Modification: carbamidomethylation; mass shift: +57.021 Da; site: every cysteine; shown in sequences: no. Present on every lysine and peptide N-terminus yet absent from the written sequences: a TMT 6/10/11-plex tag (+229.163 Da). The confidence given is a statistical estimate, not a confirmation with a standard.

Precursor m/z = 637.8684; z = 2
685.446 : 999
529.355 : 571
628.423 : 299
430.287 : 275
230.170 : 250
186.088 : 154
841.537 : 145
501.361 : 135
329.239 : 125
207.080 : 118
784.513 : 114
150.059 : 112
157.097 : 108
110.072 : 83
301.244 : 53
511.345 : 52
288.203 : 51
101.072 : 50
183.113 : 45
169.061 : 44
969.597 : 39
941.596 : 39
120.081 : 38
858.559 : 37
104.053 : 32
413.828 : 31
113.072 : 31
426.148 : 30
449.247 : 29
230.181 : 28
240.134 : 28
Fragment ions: 150.059 -> y1, 207.080 -> y2, 329.239 -> b1, 430.287 -> b2, 529.355 -> b3, 628.423 -> b4, 685.446 -> b5, 784.513 -> b6, 841.537 -> b7, 969.597 -> b8, 511.345 -> b3-H2O, 301.244 -> a1, 501.361 -> a3, 941.596 -> a8, 157.097 -> int VG, 186.088 -> int GQ, 101.072 -> Q immonium, 104.053 -> M immonium, 230.170 -> tag ion
Likeliest peptide: VTVVGVGQVGM
Assignment confidence: secure, 99%
Theoretical neutral mass: 1273.7267 Da; Mass error: -3.5 ppm; Cleavages seen: 10 of 10; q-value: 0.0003; Source protein: L-lactate dehydrogenase B-B chain (ldhbb, Q6DGK2); Species: Danio rerio; Order taken from the database: none

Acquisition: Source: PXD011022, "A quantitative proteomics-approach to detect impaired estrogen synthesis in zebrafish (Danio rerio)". The sample analysed here came from Danio rerio. Experimental condition: material: liver; time: 21 days exposure. Proteins were cut into peptides with trypsin. Mass spectrometer used: Q Exactive.